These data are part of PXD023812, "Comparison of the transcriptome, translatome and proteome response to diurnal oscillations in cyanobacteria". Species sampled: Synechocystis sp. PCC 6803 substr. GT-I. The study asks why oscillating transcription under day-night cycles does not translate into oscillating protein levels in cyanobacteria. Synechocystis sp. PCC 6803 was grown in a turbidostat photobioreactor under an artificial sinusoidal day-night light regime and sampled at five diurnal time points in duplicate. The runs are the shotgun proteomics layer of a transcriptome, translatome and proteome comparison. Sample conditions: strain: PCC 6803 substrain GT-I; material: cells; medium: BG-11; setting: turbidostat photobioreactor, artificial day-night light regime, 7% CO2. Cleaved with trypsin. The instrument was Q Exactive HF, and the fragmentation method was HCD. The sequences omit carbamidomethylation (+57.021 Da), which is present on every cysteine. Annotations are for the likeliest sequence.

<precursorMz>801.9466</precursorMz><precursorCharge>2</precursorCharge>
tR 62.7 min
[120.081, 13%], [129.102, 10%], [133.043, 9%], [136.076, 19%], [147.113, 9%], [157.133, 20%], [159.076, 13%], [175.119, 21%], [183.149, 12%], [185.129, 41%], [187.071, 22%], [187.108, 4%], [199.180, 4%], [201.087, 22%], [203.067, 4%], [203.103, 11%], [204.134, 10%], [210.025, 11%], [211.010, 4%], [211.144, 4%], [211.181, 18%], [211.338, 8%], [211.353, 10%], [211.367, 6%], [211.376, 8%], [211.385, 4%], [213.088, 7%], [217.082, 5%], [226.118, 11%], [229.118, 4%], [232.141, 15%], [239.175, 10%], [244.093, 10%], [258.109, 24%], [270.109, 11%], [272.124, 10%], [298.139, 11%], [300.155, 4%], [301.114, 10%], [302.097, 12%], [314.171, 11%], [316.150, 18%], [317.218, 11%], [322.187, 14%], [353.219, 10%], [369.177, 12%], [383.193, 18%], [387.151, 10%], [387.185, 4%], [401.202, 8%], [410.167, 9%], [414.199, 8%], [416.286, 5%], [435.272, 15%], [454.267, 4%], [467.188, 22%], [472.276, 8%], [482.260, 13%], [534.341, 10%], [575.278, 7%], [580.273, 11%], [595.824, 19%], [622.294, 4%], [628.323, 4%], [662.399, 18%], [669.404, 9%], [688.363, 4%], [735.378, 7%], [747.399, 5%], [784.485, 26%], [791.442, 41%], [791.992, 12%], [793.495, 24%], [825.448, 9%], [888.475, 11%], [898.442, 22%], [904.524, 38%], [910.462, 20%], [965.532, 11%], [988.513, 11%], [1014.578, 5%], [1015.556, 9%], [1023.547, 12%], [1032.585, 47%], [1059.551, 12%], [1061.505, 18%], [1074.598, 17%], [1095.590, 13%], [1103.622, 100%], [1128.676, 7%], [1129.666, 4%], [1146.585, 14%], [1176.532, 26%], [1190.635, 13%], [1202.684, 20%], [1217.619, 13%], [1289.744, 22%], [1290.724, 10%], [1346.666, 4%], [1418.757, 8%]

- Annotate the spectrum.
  [(120.081, "imm(F)"), (157.133, "a2"), (175.119, "y1"), (185.129, "b2"), (298.139, "internal ESV-H2O"), (314.171, "b3"), (316.150, "internal ESV"), (322.187, "y2"), (383.193, "b4-H2O"), (387.185, "internal AESV"), (401.202, "b4"), (435.272, "y3"), (482.260, "b5-H2O"), (534.341, "y4"), (662.399, "y5"), (791.442, "y6"), (904.524, "y7"), (1014.578, "y8-H2O"), (1015.556, "y8-NH3"), (1032.585, "y8"), (1103.622, "y9"), (1202.684, "y10"), (1418.757, "y12")]

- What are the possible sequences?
  LAESVAQIEQVLFR
Confidence in the match: confident